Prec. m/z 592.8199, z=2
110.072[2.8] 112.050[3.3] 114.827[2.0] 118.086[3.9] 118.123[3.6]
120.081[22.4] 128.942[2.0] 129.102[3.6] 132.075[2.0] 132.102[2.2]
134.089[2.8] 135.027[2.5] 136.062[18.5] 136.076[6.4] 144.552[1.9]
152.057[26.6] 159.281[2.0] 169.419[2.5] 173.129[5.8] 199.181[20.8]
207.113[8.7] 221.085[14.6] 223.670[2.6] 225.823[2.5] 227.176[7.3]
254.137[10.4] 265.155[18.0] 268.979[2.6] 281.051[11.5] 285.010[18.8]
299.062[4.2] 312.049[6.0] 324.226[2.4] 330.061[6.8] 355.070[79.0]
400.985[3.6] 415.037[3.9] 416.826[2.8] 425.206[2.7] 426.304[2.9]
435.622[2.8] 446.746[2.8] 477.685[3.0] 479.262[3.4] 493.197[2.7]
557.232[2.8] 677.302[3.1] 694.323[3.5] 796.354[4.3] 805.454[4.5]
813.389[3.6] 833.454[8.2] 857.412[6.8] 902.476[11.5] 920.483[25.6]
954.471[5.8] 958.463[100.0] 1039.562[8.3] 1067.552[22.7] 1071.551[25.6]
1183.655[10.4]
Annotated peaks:
118.086 y1 +V
265.155 y2 +F
857.412 y7
958.463 y8 +T
1071.551 y9 +L
227.176 b2 +IL
833.454 b7
920.483 b8 +S
1067.552 b9 +F
902.476 b8-H2O
199.181 a2
805.454 a7
1039.562 a9
120.081 immonium F
136.076 immonium Y
Proposed peptide: ILTERGYSFV
Probability correct: 99%
Runners-up: none
PTMs: none; Formula: C55H85N13O16; Monoisotopic mass: 1183.6237 Da; Bonds covered: 6 of 9; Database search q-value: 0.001; Observed mass: 1183.625 Da; Order not fixed by the main ion series: E4-Y7

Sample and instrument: Sampled organism(s): Homo sapiens. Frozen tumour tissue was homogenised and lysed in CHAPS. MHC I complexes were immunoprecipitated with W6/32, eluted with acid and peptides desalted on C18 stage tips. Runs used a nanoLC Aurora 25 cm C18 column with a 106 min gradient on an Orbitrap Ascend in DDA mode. The sample: material: primary tumor tissue (rectum); clinical group: rectum adenocarcinoma; extract: HLA class I peptides (W6/32 immunoprecipitation). Sample preparation did not include digestion with a protease. For these measurements the instrument was Orbitrap Ascend.